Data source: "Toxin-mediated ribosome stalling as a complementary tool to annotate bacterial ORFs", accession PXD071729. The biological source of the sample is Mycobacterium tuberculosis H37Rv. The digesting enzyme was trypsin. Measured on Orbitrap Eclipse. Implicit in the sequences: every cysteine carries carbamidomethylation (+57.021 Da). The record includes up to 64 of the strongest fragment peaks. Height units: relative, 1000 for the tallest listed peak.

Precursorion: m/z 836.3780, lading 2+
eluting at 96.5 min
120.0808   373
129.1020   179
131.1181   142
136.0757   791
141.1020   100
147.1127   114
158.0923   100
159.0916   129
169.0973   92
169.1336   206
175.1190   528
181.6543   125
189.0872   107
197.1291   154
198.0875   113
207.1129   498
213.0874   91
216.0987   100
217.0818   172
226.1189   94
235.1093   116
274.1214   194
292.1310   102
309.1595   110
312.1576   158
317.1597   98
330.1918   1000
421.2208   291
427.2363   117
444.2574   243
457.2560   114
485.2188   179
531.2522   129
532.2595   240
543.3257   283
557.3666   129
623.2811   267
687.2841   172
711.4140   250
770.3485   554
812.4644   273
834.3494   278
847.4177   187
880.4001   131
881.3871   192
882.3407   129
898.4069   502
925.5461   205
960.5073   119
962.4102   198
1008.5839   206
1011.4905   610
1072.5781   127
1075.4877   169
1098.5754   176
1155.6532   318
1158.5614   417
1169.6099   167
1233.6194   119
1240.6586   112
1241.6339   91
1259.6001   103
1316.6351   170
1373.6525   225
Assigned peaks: F immonium 120.0808 | Y immonium 136.0757 | y1-NH3 158.0923 | y1 175.1190 | internal GGT-H2O 198.0875 | a2 207.1129 | internal GGT 216.0987 | b2 235.1093 | b3-H2O 274.1214 | b3 292.1310 | y3-CH4SO 421.2208 | y3 485.2188 | y5-CH4SO 623.2811 | y5 687.2841 | y6-CH4SO 770.3485 | y6 834.3494 | y7-CH4SO 898.4069 | y7 962.4102 | y8-CH4SO 1011.4905 | y8 1075.4877 | y9-CH4SO 1158.5614 | y11-CH4SO 1316.6351 | y12-CH4SO 1373.6525
Proposed sequence: AYGGTFLQFSDYM(ox)R [near certain]
Formula: C76H106N18O23S; Error: +0.9 ppm; Intensity explained: 49%; Cleavages seen: 8 of 13; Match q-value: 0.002; Protein: Transketolase (tkt, P9WG25); Residues: 459-472; Protein's organism: Mycobacterium tuberculosis; Observed mass: 1670.741 Da; Order not shown by the fragments: A1-Y2, G4-F6, S10-D11, Y12-M13